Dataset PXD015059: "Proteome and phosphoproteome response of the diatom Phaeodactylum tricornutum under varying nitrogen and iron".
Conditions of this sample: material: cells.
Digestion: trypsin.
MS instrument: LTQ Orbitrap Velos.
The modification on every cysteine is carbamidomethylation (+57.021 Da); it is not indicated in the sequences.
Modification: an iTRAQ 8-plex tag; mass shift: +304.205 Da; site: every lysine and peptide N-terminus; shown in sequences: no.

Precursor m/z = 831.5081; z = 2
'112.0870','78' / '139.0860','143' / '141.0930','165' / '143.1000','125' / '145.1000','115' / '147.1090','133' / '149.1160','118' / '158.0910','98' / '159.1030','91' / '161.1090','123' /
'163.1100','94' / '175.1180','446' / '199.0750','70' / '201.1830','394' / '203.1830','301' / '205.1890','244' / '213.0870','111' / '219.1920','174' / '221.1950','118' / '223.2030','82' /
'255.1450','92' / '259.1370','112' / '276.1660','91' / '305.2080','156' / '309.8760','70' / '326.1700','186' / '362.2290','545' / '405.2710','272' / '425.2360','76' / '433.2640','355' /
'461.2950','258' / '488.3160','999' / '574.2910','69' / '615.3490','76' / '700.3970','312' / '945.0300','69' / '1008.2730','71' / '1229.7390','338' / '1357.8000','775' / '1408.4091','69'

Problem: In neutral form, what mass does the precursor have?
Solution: 1661.002 Da, from (m/z − 1.00728) × 2.

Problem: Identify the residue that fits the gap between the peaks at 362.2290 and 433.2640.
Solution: Observed 71.0350, residue mass 71.0371, matched to alanine (A).

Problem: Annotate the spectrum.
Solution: imm. R-NH3 112.0870, y1-NH3 158.0910, y1 175.1180, PD internal 213.0870, y2-NH3 259.1370, y2 276.1660, intact tag 305.2080, PDL internal 326.1700, b1 362.2290, a2 405.2710, PDLV internal 425.2360, b2 433.2640, y4 488.3160, y6 700.3970, y8 1229.7390

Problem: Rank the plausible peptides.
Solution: GAPKPDLVTR
Reliability: 99%

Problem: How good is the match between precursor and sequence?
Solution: Compared with the calculated m/z (831.5116), the error amounts to -4.2 ppm.

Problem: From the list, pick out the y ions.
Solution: y1, y2, y4, y6 and y8.

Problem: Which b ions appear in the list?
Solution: b1 and b2.